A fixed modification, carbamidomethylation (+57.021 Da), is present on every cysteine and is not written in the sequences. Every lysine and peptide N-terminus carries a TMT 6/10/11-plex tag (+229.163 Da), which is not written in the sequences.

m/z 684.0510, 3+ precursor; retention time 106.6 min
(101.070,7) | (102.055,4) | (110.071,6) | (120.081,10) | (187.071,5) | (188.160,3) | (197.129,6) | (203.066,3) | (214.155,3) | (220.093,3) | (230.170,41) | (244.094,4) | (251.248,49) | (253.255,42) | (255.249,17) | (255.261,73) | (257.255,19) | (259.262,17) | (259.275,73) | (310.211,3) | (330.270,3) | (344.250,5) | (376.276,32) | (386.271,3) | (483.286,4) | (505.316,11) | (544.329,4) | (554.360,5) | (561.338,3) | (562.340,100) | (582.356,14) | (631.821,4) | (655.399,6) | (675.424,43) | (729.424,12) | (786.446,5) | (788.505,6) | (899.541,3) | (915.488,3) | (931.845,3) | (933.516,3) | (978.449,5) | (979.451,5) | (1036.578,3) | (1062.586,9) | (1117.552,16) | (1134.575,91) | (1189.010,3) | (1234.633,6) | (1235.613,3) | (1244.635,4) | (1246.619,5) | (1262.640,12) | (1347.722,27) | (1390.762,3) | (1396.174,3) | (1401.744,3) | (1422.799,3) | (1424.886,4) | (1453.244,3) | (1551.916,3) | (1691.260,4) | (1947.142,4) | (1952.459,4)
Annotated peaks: 376.276: y1, 505.316: y2, 562.340: y3, 675.424: y4, 788.505: y5, 386.271: b1, 1134.575: b8, 1262.640: b9, 631.821: b9++, 544.329: y3-H2O, 899.541: y6-NH3, 483.286: b2-NH3, 582.356: b3-NH3, 729.424: b4-NH3, 786.446: b5-NH3, 915.488: b6-NH3, 1117.552: b8-NH3, 1244.635: b9-H2O, 1234.633: a9, 187.071: int. GE, 203.066: int. SD, 244.094: int. DQ, 101.070: immonium Q, 102.055: immonium E, 120.081: immonium F, 230.170: cleaved tag
Candidate: RNVFGESDQLIGEK
How sure: 0.99
PTMs: only the fixed ones
Molecular formula: C84[13C]8H150N22[15N]2O28
Calculated mass: 2049.1260 Da
Explained intensity: 51%
Cleavages seen: 7 of 13
Measured neutral mass: 2049.131 Da
Residues whose order the peaks leave open: N2-D8

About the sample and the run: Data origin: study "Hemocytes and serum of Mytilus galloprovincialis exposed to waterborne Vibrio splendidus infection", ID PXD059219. The sample is from Mytilus galloprovincialis. Recorded for this sample: run type: fraction series; material: hemocytes; tmt mix: 5 control and 5 Vibrio splendidus infected pools; fraction: high pH fraction 5. For digestion, trypsin was used. Spectrometer: LTQ Orbitrap Elite.